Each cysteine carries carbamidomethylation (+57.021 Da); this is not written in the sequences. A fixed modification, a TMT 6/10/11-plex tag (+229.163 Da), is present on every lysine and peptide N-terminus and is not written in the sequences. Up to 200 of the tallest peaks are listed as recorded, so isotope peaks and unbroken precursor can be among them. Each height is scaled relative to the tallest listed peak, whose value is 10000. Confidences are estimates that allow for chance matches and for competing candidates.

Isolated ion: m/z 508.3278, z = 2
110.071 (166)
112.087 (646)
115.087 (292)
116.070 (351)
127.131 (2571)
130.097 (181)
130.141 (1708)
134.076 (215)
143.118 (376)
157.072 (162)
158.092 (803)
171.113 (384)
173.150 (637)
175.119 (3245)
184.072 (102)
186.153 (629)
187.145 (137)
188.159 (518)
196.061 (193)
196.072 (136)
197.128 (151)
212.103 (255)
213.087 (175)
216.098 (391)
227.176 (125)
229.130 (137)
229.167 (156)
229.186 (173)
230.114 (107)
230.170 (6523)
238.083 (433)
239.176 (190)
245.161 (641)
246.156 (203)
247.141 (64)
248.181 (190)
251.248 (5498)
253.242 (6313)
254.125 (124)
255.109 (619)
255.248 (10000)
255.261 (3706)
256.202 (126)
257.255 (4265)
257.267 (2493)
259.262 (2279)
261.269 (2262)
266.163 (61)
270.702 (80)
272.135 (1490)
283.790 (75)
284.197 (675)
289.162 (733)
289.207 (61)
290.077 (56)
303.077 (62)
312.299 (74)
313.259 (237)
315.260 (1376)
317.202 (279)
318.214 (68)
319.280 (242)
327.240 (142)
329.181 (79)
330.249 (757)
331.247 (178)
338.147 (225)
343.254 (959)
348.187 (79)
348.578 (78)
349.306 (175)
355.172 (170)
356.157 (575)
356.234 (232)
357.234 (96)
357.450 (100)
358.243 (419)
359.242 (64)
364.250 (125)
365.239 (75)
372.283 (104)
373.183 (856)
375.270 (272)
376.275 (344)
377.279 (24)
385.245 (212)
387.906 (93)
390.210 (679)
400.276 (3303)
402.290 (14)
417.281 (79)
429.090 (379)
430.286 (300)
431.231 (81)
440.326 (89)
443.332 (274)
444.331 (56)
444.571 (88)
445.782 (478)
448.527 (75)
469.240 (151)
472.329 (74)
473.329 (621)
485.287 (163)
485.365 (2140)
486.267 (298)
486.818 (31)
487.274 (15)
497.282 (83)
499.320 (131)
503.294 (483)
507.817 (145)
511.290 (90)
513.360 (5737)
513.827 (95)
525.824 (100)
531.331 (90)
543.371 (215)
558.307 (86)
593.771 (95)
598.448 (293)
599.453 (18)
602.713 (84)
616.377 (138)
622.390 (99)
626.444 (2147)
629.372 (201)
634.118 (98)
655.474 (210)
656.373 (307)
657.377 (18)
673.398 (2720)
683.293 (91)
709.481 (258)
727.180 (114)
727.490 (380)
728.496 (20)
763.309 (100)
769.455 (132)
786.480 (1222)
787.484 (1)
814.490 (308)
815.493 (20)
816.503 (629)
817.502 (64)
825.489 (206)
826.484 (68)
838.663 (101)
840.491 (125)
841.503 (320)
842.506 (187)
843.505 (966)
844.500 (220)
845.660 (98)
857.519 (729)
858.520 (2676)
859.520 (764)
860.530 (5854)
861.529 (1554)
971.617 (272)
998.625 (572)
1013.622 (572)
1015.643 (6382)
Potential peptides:
1. IGIITNR | secure
PTMs: only the fixed ones
Molecular formula: C42[13C]4H83N12[15N]O12
Calculated mass: 1014.6389 Da
Precursor error: +2.1 ppm
Intensity explained: 39%
Bonds covered: 6 of 6
Organism: Cyprinodon variegatus
What each peak is: 112.087 is imm. R-17 | 127.131 is reporter ion | 130.141 is reporter ion | 158.092 is y1-17 | 175.119 is y1 | 230.170 is intact tag | 272.135 is y2-17 | 284.197 is int GII | 289.162 is y2 | 315.260 is a1 | 329.181 is int ITN | 343.254 is b1 | 372.283 is a2 | 373.183 is y3-17 | 385.245 is int GIIT | 390.210 is y3 | 400.276 is b2 | 485.287 is y4-18 | 485.365 is a3 | 486.267 is y4-17 | 487.274 is y4-17 13C | 499.320 is p-18^2 | 503.294 is y4 | 513.360 is b3 | 598.448 is a4 | 599.453 is a4 13C | 616.377 is y5 | 626.444 is b4 | 656.373 is y6-17 | 657.377 is y6-17 13C | 673.398 is y6 | 709.481 is b5-18 | 727.490 is b5 | 728.496 is b5 13C | 1015.643 is p

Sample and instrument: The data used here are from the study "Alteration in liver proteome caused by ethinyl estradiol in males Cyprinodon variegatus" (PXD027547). organism=Cyprinodon variegatus. Sample conditions: run type: fraction series; material: liver; sex: male; TMT mix: 5 ethinyl estradiol 100 ng/L pools and 5 solvent control (DMSO) pools; time: 7 days exposure. Peptides were generated by digestion with trypsin. MS instrument: LTQ Orbitrap Elite.